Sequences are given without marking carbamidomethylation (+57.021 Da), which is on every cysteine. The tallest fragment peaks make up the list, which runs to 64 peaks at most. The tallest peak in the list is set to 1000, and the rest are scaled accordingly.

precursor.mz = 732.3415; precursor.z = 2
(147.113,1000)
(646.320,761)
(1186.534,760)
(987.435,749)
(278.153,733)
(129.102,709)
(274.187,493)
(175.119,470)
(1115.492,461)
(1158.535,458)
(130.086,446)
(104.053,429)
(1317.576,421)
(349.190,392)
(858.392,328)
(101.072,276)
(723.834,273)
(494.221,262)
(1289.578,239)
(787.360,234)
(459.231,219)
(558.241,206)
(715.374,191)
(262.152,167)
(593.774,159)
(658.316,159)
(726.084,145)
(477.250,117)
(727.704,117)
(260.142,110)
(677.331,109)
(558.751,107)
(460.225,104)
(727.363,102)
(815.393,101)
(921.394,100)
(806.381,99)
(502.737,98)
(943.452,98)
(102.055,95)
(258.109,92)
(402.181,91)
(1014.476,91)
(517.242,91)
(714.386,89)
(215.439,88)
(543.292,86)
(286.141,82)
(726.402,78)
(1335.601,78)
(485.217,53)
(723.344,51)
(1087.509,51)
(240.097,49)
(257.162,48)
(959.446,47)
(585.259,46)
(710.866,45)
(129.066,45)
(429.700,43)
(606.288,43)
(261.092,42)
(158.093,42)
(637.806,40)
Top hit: GDITRDEAEQAMK
Certainty: 99%
Runners-up: none found
Mods: none; Theoretical neutral mass: 1462.6722 Da; Error: -2.6 ppm; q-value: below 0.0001; Protein: 2-oxoglutarate dehydrogenase, E1 component (SucA) (sucA, Q0RD67); Position in protein: 840-852; Taxon: Frankia alni; Precursor neutral mass: 1462.668 Da; Order not shown by the fragments: G1-D2, T4-R5
Fragment annotation: y1 at 147.113, y2 at 278.153, y3 at 349.190, y4 at 477.250, y5 at 606.288, y6 at 677.331, y7 at 806.381, y8 at 921.394, y11++ at 646.320, b3 at 286.141, b5 at 543.292, b6 at 658.316, b7 at 787.360, b8 at 858.392, b8++ at 429.700, b9 at 987.435, b9++ at 494.221, b10 at 1115.492, b10++ at 558.241, b11 at 1186.534, b11++ at 593.774, b12 at 1317.576, y1-H2O at 129.102, y1-NH3 at 130.086, y2-H2O at 260.142, y4-NH3 at 460.225, y11-NH3++ at 637.806, b9-H2O++ at 485.217, b11-NH3++ at 585.259, a9 at 959.446, a10 at 1087.509, a11 at 1158.535, a12 at 1289.578, precursor-H2O++ at 723.344, precursor-NH3++ at 723.834, int(EQ-H2O) at 240.097, int(EQ) at 258.109, imm Q at 101.072, imm E at 102.055, imm M at 104.053

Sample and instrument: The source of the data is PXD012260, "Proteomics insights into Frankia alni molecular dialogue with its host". The material is from Frankia alni ACN14a. Experimental condition: strain: ACN14a. The proteins underwent trypsin digestion. Data acquired on Q Exactive.